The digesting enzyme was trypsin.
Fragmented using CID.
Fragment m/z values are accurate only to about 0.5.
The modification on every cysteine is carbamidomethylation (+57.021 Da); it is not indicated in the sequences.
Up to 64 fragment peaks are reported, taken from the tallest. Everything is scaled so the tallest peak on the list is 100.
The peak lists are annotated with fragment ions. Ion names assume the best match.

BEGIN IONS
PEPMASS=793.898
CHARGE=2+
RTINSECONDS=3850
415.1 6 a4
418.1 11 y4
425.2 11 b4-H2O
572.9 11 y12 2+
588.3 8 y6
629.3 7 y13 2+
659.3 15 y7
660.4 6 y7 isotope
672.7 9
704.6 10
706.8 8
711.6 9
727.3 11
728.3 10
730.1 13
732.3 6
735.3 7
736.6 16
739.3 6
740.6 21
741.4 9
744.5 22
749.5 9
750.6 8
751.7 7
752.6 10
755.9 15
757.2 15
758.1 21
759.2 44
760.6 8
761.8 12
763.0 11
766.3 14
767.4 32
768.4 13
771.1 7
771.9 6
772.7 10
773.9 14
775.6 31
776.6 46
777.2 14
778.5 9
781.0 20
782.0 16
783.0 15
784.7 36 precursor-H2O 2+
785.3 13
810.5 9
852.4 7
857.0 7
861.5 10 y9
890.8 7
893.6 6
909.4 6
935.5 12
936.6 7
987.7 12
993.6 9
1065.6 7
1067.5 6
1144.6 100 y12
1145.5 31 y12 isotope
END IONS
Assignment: LESLPADMAAAVEGGR 99%
Elemental formula: C66H111N19O24S; Theoretical neutral mass: 1585.7770 Da; Share of listed intensity explained: 27%; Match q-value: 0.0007